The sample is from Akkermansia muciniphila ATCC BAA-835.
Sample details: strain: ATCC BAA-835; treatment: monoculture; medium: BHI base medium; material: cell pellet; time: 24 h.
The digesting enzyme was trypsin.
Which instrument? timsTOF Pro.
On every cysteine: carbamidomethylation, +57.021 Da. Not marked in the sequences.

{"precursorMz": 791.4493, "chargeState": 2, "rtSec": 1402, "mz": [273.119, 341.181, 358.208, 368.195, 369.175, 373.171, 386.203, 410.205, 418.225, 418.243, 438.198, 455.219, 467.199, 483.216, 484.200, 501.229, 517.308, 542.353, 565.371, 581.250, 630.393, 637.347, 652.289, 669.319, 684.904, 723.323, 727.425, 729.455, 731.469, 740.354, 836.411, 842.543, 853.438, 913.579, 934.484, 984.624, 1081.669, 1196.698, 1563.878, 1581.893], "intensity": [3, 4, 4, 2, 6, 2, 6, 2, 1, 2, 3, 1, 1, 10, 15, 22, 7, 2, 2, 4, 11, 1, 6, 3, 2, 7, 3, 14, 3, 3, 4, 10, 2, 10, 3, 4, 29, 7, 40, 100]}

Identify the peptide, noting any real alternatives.
QSGLDPAAIVIVATAR
Confidence: very high, 99%
Other possibilities: nothing close

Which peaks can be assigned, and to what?
y_4	418.243
y_5	517.308
y_6	630.393
y_7	729.455
y_8	842.543
y_9	913.579
y_10	984.624
y_11	1081.669
y_12	1196.698
y_15++	727.425
b_3	273.119
b_4	386.203
b_5	501.229
b_7	669.319
b_8	740.354
b_9	853.438
b_4-H2O	368.195
b_4-NH3	369.175
b_5-H2O	483.216
b_5-NH3	484.200
b_6-NH3	581.250
b_7-NH3	652.289
b_8-NH3	723.323
b_9-NH3	836.411
a_4	358.208
p	1581.893
int. SGLD	373.171
int. PAAIVI	565.371

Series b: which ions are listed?
b3, b4, b5, b7, b8 and b9.

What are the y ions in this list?
y4, y5, y6, y7, y8, y9, y10, y11, y12 and y15.

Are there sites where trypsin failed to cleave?
No, none.

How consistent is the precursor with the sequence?
A theoretical m/z of 791.4516 puts the error at -2.9 ppm.